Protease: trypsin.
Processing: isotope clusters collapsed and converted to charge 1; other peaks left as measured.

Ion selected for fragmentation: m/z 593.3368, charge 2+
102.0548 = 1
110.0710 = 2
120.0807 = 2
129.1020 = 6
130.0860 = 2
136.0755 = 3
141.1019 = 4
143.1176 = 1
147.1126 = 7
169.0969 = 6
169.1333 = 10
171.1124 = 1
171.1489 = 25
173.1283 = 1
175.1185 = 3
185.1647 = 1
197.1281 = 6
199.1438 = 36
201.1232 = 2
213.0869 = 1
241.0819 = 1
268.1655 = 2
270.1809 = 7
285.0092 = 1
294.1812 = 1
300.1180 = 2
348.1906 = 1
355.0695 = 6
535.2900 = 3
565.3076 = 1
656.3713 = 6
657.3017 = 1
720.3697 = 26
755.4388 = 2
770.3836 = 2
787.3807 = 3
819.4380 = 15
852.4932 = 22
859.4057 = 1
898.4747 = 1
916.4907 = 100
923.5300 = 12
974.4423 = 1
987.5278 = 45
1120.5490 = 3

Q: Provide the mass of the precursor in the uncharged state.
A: 1184.659 Da, found by subtracting 1.00728 from the m/z and multiplying the difference by 2.

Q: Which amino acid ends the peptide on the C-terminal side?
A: Lysine (K)

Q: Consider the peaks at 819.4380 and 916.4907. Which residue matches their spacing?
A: The gap comes to 97.0527. The residue that fits is proline (P), residue mass 97.0528.

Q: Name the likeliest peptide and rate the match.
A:
#1 VVAPVGQM(ox)QLK (confidence 99%)

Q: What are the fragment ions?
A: y1-H2O 129.1020, y1-NH3 130.0860, internal-AP-CO 141.1019, internal-VA-CO 143.1176, y1 147.1126, internal-AP 169.0969, internal-PV-CO 169.1333, internal-VA 171.1124, a2 171.1489, internal-PV 197.1281, b2 199.1438, internal-VAP 268.1655, b3 270.1809, y4 535.2900, y6-CH4SO 656.3713, internal-PVGQM(ox)Q 657.3017, y6 720.3697, y7-CH4SO 755.4388, y7 819.4380, y8-CH4SO 852.4932, y8 916.4907, y9-CH4SO 923.5300, y9 987.5278

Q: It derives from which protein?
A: glutamate synthase (ferredoxin) (LOC104241431, A0A1U7Y601, Nicotiana sylvestris), residues 1550 to 1560 (not unique: other genes encoding it, 4).